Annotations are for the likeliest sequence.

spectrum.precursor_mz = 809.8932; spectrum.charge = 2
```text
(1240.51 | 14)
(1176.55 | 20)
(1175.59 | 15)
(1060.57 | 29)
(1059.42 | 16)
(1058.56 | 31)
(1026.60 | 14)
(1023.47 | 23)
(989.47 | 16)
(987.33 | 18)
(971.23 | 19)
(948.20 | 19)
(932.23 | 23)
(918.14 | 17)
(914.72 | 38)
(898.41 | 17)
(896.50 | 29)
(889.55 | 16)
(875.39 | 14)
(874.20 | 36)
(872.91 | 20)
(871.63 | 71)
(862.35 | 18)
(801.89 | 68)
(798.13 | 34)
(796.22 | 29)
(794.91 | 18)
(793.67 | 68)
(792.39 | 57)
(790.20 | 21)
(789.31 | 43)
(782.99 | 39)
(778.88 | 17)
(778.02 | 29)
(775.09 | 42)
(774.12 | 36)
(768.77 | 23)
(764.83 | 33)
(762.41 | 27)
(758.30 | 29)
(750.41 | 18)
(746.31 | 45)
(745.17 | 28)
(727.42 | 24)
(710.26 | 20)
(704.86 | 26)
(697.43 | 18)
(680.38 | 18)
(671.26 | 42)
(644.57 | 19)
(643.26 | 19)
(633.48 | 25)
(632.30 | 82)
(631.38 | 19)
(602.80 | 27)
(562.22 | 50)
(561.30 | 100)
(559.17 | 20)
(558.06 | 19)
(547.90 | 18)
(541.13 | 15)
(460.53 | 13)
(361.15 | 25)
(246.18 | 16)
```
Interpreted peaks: {"y2 +AR": 246.18, "y3 +D": 361.15, "y5 +SI": 561.30, "y6 +A": 632.30, "y9 +DEL": 989.47, "y10 +A": 1060.57, "y11 +D": 1175.59, "b5": 559.17, "b9": 987.33, "b10 +A": 1058.56, "b5-H2O": 541.13, "b12-H2O": 1240.51, "b7 or y7": 745.17, "y8 or b8": 874.20, "y5 M+1": 562.22, "y6 M+1": 633.48, "b10 M+1": 1059.42}
Top hit: VSEQDADELASIDAR, 99%
Mods: none; Calculated mass: 1617.7482 Da; Precursor error: +14.6 ppm; Explained intensity: 29%; Backbone bonds with an ion: 7 of 14; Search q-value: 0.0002; Stretches of unproven order: V1-Q4, D7-L9, S11-I12, A14-R15

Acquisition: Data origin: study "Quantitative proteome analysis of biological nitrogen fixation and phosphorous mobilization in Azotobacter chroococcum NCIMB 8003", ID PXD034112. The sample: organism: Azotobacter chroococcum; strain: NCIMB 8003; material: cells. Proteolytic enzyme: trypsin. Note that the data were acquired on Orbitrap Fusion with CID fragmentation. Low-resolution MS/MS; allow 0.5 m/z on fragment masses.